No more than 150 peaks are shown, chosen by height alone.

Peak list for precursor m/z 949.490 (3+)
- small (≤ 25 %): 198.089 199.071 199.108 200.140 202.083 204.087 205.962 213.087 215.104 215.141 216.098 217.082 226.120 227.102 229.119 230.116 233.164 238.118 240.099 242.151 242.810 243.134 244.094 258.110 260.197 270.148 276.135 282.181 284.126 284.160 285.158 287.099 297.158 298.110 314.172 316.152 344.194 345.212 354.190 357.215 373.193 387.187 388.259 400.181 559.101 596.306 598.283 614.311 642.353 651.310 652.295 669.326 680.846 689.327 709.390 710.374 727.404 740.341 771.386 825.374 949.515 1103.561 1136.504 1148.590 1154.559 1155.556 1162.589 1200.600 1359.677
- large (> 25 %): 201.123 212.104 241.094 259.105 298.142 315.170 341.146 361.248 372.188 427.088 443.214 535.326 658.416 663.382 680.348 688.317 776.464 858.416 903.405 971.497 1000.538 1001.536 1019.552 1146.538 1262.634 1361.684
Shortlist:
* ERQVFLATWKDIPNENELQFQIK [fairly high, 90%]
Modifications: none; Theoretical neutral mass: 2845.4763 Da; Intensity explained: 15%; Backbone bonds with an ion: 10 of 22; From protein: AP-2 complex subunit beta (AP2B1, P63010); Protein positions: 833-855; Organism: Homo sapiens; Observed mass: 2845.448 Da; Residues whose order the peaks leave open: E1-I12, I22-K23
What each peak is: {"680.348": "y11(2+)", "1262.634": "y10", "1019.552": "y8", "663.382": "y5", "776.464": "y6", "971.497": "b16(2+)", "535.326": "y4", "1148.590": "y9", "680.846": "y11(2+) iso1", "1359.677": "y11", "260.197": "y2", "388.259": "y3"}

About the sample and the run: The sample was prepared from Homo sapiens. Conditions of this sample: material: eutopic endometrial stromal cells; method: SILAC spike-in standard, Q Exactive LC-MS/MS. Acquired with HCD fragmentation.